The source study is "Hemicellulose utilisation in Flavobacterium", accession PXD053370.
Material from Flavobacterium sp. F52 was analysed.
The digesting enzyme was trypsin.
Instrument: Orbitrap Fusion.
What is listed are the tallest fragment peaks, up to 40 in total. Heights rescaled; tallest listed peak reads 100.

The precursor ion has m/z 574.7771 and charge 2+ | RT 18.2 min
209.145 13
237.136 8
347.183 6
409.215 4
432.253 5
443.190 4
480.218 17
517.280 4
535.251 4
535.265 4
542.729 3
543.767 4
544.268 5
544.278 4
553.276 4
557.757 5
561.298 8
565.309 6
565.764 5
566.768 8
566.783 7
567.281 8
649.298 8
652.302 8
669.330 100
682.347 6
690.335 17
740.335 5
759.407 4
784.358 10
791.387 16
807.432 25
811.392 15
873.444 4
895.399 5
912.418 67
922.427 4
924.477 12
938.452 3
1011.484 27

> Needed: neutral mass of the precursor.
From (m/z − 1.00728) × 2 we get 1147.540 Da.

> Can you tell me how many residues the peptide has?
Peptide length = 9 residues.

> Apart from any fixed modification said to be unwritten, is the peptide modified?
No reportable modification.

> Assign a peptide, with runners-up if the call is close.
HVQDPYSFR
Estimated confidence: almost certain, 99%

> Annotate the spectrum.
237.136 = b2; 347.183 = b3-H2O; 409.215 = y3; 480.218 = b4; 565.764 = p-H2O++; 652.302 = y5-NH3; 669.330 = y5; 740.335 = b6; 784.358 = y6; 895.399 = y7-NH3; 912.418 = y7; 1011.484 = y8

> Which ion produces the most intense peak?
m/z 669.330 is identified as y5, representing the last 5 residues (PYSFR), charge 1+.

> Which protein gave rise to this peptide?
Histidine ammonia-lyase (BWK62_11175, A0A246G919, Flavobacterium columnare), residues 275 to 283; the same sequence is also encoded elsewhere (other genes: 4).

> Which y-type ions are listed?
y3, y5, y6, y7 and y8.